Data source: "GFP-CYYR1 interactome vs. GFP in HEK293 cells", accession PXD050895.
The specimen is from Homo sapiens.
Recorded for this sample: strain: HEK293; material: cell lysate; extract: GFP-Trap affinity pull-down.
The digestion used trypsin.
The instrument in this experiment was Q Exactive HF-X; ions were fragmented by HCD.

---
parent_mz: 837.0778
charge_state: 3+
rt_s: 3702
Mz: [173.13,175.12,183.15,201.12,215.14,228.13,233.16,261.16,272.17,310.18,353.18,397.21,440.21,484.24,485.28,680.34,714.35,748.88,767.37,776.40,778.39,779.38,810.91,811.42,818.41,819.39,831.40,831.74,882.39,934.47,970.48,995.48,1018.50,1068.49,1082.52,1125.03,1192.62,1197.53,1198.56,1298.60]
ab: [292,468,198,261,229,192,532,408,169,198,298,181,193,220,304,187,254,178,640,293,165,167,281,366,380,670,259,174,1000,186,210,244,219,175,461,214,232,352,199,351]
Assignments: 175.12 y1, 680.34 y5, 767.37 y6, 882.39 y7, 995.48 y8, 1082.52 y9, 1197.53 y10, 1298.60 y11, 1068.49 y18^2, 1125.03 y19^2, 1198.56 y20^2, 261.16 b2, 970.48 b8, 714.35 b12^2, 748.88 b13-H2O^2, 233.16 a2, 831.40 parent-NH3^3, 173.13 int SI-CO, 201.12 int SI, 215.14 int TL
Peptide call: LFLDHDKTLQTDSIDSFETQR
Chance of being right: 0.99
PTMs: none
Molecular formula: C109H169N29O39
Theoretical neutral mass: 2508.2132 Da
Mass error: -0.7 ppm
Protein match: Retinoblastoma-associated protein (RB1, P06400)
Location: 335-355
Neutral mass: 2508.212 Da
Order not fixed by the main ion series: D4-T8, L9-Q10, F17-Q20